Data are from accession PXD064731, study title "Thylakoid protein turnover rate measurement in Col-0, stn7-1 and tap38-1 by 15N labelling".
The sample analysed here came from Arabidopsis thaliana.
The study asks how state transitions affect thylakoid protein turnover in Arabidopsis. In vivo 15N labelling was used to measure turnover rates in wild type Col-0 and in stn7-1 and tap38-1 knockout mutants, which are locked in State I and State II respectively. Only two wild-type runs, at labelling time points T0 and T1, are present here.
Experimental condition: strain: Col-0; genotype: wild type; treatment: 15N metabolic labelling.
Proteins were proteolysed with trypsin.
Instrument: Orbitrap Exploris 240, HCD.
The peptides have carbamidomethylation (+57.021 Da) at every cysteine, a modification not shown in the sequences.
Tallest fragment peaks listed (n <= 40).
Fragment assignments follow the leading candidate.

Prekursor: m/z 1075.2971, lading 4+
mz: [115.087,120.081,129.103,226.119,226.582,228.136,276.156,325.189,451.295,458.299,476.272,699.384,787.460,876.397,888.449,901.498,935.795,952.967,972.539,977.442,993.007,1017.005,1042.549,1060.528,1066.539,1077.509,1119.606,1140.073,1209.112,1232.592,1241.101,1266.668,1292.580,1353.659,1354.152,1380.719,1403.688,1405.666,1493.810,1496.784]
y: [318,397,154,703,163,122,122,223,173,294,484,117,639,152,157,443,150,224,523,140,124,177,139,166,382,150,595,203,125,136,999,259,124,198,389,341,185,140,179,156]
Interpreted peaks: y2 = 276.156; y4 = 476.272; y7 = 787.460; y8 = 901.498; y9 = 972.539; y10 = 1119.606; y11 = 1266.668; y12 = 1380.719; y13 = 1493.810; b7 = 876.397; b8 = 977.442; b11 = 1292.580; b12 = 1405.666; b15(2+) = 888.449; b16(2+) = 952.967; b17(2+) = 1017.005; b18(2+) = 1066.539; b19(2+) = 1140.073; b21(2+) = 1241.101; b23(2+) = 1353.659; b24(3+) = 935.795; b27(3+) = 1060.528; y1-H2O = 129.103; b21-NH3(2+) = 1232.592; int PQ = 226.119; int QV = 228.136; int PQV = 325.189; int PQVLNF = 699.384; Imm-F = 120.081; b23(2+) M+1 = 1354.152
Likeliest peptide: RNDTM[Oxidation]ELTVTDIEKLEQVFSDPQVLNFFANPTITVEK
How sure: confident, 99%
Mods: oxidation on M5
Molecular formula: C190H301N47O64S
Theoretical neutral mass: 4297.1464 Da
Error: +3.0 ppm
Intensity explained: 83%
Protein match: ATP synthase subunit delta, chloroplastic (ATPD, Q9SSS9)
Protein's organism: Arabidopsis thaliana
Neutral mass: 4297.159 Da
Order taken from the database: R1-L7, V9-D11, E13-L15, S20-D21, P22-Q23, P31-I33, T34-V35, E36-K37